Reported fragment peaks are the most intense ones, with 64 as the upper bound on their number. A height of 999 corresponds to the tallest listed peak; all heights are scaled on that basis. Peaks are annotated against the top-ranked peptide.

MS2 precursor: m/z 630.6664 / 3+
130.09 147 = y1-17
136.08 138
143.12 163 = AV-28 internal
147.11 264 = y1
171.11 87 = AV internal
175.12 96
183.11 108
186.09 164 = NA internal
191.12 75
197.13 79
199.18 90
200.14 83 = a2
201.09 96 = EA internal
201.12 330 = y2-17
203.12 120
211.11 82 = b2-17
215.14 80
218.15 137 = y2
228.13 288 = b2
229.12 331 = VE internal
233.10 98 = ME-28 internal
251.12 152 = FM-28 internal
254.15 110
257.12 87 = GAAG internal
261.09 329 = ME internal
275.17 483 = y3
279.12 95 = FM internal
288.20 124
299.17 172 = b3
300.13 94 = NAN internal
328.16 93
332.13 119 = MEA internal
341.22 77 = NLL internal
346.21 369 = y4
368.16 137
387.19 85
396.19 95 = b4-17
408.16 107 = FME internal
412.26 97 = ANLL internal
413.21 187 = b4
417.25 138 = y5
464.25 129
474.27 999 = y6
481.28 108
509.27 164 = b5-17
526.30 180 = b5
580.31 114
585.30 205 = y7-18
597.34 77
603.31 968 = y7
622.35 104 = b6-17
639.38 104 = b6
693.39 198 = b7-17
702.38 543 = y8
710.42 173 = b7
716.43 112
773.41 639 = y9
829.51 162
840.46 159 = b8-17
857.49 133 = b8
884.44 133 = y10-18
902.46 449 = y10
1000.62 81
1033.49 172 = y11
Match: LNANLLAFMEAVEGAAGAK (confidence 0.99)
Mass error: +3.0 ppm
Intensity explained: 83%
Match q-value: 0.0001
Residues the ladder does not order: L1-N2

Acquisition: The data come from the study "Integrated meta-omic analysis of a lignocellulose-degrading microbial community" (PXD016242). A cellulose-degrading, methane-producing microbial consortium (SEM1b) enriched from a biogas reactor was grown on spruce cellulose and sampled over its life cycle at eight time points in triplicate flasks. Metaproteomics, with metatranscriptomics and metabolomics, was used to estimate absolute protein and RNA levels and protein-to-RNA ratios per population over time. For digestion, trypsin was used. Data were collected with HCD fragmentation on Q Exactive.